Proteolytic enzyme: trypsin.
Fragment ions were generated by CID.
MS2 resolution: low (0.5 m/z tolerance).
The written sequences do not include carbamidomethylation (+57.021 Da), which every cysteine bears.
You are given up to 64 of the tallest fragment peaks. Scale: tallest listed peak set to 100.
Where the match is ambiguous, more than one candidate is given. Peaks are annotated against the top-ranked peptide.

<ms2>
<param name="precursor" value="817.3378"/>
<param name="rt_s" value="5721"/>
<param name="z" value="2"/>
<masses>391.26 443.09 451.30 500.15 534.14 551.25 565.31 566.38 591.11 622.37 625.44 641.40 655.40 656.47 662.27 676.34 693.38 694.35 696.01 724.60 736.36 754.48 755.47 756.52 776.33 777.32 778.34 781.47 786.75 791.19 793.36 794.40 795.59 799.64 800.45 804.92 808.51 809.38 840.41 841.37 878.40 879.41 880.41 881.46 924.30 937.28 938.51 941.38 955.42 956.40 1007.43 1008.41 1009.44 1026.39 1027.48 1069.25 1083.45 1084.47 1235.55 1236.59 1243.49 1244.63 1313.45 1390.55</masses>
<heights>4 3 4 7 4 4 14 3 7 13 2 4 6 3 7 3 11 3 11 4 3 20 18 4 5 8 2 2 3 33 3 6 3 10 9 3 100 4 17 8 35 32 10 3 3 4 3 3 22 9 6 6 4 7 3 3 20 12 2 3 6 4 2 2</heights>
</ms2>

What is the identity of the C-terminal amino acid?
Arginine [R].

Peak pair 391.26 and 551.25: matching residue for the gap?
gap=159.99; residue=cysteine (C) with carbamidomethylation; residue mass=160.03

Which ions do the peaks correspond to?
[(391.26, "b3"), (451.30, "y3"), (534.14, "b4-NH3"), (551.25, "b4"), (565.31, "y4"), (566.38, "y4 M+1"), (591.11, "b5-NH3"), (622.37, "y10^2"), (662.27, "b6-NH3"), (676.34, "y5-NH3"), (693.38, "y5"), (694.35, "y5 M+1"), (696.01, "y11^2"), (776.33, "b7-H2O"), (777.32, "b7-NH3"), (778.34, "b7-NH3 M+1"), (794.40, "b7"), (795.59, "b7 M+1"), (808.51, "precursor-H2O^2"), (840.41, "y6"), (841.37, "y6 M+1"), (924.30, "b8-NH3"), (941.38, "b8"), (955.42, "y7"), (956.40, "y7 M+1"), (1026.39, "y8"), (1027.48, "y8 M+1"), (1083.45, "y9"), (1084.47, "y9 M+1"), (1243.49, "y10"), (1244.63, "y10 M+1"), (1313.45, "b11-NH3"), (1390.55, "y11")]

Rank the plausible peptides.
QDFCGADFQNFER
Certainty: 99%
Other possibilities: none found

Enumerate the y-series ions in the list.
y3, y4, y5, y6, y7, y8, y9, y10 and y11.

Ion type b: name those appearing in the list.
b3, b4, b7 and b8.

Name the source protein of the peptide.
Neuronal membrane glycoprotein M6-b (A0A8W8KJ63), residues 207 to 219; number of other genes with the same peptide: 5.

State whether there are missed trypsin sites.
Zero.